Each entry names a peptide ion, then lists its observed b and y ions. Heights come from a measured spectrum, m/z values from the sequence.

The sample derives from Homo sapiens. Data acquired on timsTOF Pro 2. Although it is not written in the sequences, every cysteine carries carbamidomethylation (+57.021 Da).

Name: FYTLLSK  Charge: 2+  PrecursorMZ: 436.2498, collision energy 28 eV
<pre>
234.145	93.21 (y2)
347.229	87.06 (y3)
412.187	100.00 (b3)
460.313	90.48 (y4)
561.361	78.22 (y5)
724.424	72.12 (y6)
725.387	74.85 (b6)
</pre>

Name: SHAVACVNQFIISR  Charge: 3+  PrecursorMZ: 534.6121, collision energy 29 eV
<pre>
225.098	46.02 (b2)
262.151	24.49 (y2)
296.135	47.17 (b3)
375.235	36.28 (y3)
395.204	23.80 (b4)
466.241	14.06 (b5)
484.224	38.77 (b9++)
488.319	63.48 (y4)
557.759	32.64 (b10++)
626.271	100.00 (b6)
635.388	48.97 (y5)
725.340	28.81 (b7)
763.446	21.09 (y6)
839.383	22.68 (b8)
877.489	27.22 (y7)
967.441	22.00 (b9)
976.557	18.14 (y8)
1114.510	2.27 (b10)
</pre>

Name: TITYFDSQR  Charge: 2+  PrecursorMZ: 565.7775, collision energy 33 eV
<pre>
215.139	49.07 (b2)
316.187	48.78 (b3)
390.210	50.29 (y3)
505.237	100.00 (y4)
652.305	56.74 (y5)
741.345	32.52 (b6)
815.368	43.26 (y6)
916.416	85.25 (y7)
1029.500	20.25 (y8)
</pre>

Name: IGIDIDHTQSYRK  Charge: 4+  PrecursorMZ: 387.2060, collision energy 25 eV
<pre>
303.214	77.20 (y2)
460.241	100.00 (y7++)
517.754	89.31 (y8++)
553.309	48.36 (y4)
574.296	33.96 (y9++)
631.810	78.12 (y10++)
681.368	39.06 (y5)
700.352	52.10 (b12++)
782.416	51.61 (y6)
919.474	79.05 (y7)
1034.501	23.72 (y8)
</pre>

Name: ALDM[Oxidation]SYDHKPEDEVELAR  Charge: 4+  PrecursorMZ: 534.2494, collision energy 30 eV
<pre>
246.156	50.83 (y2)
300.155	48.93 (b3)
359.240	35.94 (y3)
475.190	41.63 (b8++)
488.283	100.00 (y4)
529.262	17.57 (y9++)
587.351	24.06 (y5)
661.839	54.35 (y11++)
716.394	10.81 (y6)
719.352	38.65 (y12++)
774.320	30.54 (b13++)
823.854	35.40 (b14++)
831.421	28.93 (y7)
844.400	21.35 (y14++)
960.463	15.67 (y8)
1057.516	39.45 (y9)
1322.670	20.81 (y11)
</pre>